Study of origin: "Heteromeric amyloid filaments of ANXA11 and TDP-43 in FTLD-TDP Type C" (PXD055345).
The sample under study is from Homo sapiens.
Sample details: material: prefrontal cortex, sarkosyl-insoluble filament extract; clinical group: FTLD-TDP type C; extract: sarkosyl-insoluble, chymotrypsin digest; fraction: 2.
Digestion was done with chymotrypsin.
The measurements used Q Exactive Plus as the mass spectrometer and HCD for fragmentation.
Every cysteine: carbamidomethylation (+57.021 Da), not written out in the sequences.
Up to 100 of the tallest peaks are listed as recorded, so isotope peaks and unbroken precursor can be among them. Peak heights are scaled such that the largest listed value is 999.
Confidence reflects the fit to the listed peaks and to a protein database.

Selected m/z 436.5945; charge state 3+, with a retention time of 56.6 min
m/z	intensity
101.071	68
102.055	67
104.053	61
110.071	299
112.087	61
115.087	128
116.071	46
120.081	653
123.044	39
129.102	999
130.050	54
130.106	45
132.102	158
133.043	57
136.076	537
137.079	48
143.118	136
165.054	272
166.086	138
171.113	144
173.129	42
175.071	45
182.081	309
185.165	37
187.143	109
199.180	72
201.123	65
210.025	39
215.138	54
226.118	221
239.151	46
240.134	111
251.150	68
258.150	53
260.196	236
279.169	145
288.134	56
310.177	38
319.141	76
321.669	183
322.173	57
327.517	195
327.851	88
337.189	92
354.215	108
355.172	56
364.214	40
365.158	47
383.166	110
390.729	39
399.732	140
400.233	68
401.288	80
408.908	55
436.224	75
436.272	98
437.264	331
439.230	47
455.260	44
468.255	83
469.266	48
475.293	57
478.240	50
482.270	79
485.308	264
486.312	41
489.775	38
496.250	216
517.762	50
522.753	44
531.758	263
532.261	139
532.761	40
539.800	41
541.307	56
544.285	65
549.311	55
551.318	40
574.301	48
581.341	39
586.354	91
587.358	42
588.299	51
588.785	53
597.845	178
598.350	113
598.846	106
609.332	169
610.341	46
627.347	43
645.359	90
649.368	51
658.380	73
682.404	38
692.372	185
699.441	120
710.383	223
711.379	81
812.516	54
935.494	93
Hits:
* IGSTHILTPQKL, probability 99%
PTMs: none
Chemical formula: C59H102N16O17
Calculated mass: 1306.7609 Da
Explained intensity: 27%
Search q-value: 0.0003
From protein: Syntaxin-binding protein 1 (STXBP1, P61764)
Observed mass: 1306.762 Da
Identified fragments: immonium Q (101.071) | immonium H (110.071) | y1 (132.102) | a2 (143.118) | b2 (171.113) | b3-H2O (240.134) | y2 (260.196) | PQK internal (354.215) | GSTH internal (383.166) | STHI internal (439.230) | TPQK internal (455.260) | a5 (468.255) | y8++ (475.293) | b5-H2O (478.240) | y4 (485.308) | y4 isotope (486.312) | b5 (496.250) | a6 (581.341) | y5 (586.354) | y5 isotope (587.358) | y11++ (597.845) | y11++ isotope (598.350) | b6 (609.332) | b6 isotope (610.341) | y6-NH3 (682.404) | y6 (699.441) | y7 (812.516)